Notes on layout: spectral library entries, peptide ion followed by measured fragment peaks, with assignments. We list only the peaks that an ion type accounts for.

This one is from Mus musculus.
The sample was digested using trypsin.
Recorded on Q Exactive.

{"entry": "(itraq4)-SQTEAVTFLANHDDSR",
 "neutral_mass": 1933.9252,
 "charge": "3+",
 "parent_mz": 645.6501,
 "ions": [[110.071,2695,"imm. H"],[120.081,6547,"imm. F"],[145.108,5913,"whole tag"],[175.119,6941,"y1+"],[232.141,1956,"b1+"],[262.151,8338,"y2+"],[315.136,1420,"y5++"],[377.177,1989,"y3+"],[492.205,1489,"y4+"],[590.290,5616,"b4+"],[629.262,1568,"y5+"],[661.328,10000,"b5+"],[743.308,2573,"y6+"],[760.395,3433,"b6+"],[814.344,5541,"y7+"],[843.434,4778,"b7-H2O+"],[861.441,1292,"b7+"],[927.427,2238,"y8+"],[1074.493,1698,"y9+"]]}
ID confidence: very high, 99%

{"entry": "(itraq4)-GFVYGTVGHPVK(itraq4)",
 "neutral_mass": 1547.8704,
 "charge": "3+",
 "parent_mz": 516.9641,
 "ions": [[110.071,6958,"imm. H"],[136.076,1459,"imm. Y"],[145.109,1702,"whole tag"],[167.093,1515,"internal-GH-CO"],[195.087,901,"internal-GH"],[202.130,670,"b1+"],[244.171,1035,"y3++"],[291.215,8257,"y1+"],[312.701,649,"y4++"],[321.204,671,"a2+"],[349.199,2186,"b2+"],[390.283,3054,"y2+"],[448.267,4795,"b3+"],[487.336,10000,"y3+"],[583.337,739,"a4+"],[611.331,1537,"b4+"],[668.353,2283,"b5+"],[681.414,725,"y5+"],[741.405,734,"a6+"],[751.390,2827,"b6-H2O+"],[769.400,1864,"b6+"],[850.457,833,"b7-H2O+"],[868.470,392,"b7+"],[925.491,1401,"b8+"]]}
ID confidence: very high, 99%

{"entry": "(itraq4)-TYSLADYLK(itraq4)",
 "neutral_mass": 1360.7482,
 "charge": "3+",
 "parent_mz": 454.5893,
 "ions": [[136.076,8301,"imm. Y"],[145.108,1202,"whole tag"],[187.071,195,"internal-AD"],[218.161,597,"a1+"],[246.157,846,"b1+"],[251.102,1132,"internal-YS"],[274.190,190,"y1-NH3+"],[291.215,10000,"y1+"],[404.299,3904,"y2+"],[409.220,662,"b2+"],[468.258,500,"a3+"],[478.242,3247,"b3-H2O+"],[496.252,2185,"b3+"],[567.363,1087,"y3+"],[581.342,535,"a4+"],[591.326,1622,"b4-H2O+"],[609.336,966,"b4+"],[680.374,529,"b5+"],[682.390,629,"y4+"],[795.401,1354,"b6+"]]}
ID confidence: very high, 99%